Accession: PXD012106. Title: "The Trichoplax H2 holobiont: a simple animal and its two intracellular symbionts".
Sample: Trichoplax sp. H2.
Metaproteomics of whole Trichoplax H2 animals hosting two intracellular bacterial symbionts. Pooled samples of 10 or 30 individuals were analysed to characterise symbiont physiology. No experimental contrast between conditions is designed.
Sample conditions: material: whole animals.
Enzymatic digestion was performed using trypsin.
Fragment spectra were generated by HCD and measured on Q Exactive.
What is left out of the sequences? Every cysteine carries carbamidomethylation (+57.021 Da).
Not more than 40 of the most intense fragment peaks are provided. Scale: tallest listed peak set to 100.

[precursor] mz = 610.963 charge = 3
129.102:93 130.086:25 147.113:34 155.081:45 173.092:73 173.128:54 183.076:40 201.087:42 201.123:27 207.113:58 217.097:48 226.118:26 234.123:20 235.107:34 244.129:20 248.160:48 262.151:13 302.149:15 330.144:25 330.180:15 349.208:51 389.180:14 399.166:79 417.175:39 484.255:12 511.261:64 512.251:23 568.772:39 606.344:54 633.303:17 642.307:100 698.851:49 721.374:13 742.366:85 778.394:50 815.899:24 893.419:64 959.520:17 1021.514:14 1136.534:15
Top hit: EAFSLFDKDGDGSITTK [99%]
Modified residues: none; Calculated monoisotopic mass: 1829.8683 Da; Share of listed intensity explained: 82%; Backbone bonds with an ion: 13 of 16; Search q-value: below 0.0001; Source protein: Calmodulin (TRIADDRAFT_37105, B3RJX8); Protein positions: 15-31
Peak labels:
* 129.102 = y1-H2O
* 130.086 = y1-NH3
* 147.113 = y1
* 173.092 = a2
* 173.128 = int SL-CO
* 183.076 = b2-H2O
* 201.087 = b2
* 201.123 = int SL
* 207.113 = int FS-CO
* 217.097 = int FS-H2O
* 235.107 = int FS
* 244.129 = int DK
* 248.160 = y2
* 330.144 = b3-H2O
* 349.208 = y3
* 417.175 = b4-H2O
* 511.261 = y10(2+)
* 568.772 = y11(2+)
* 606.344 = y6
* 633.303 = y12-H2O(2+)
* 642.307 = y12(2+)
* 698.851 = y13(2+)
* 721.374 = y7
* 742.366 = y14(2+)
* 778.394 = y8
* 815.899 = y15(2+)
* 893.419 = y9
* 1021.514 = y10
* 1136.534 = y11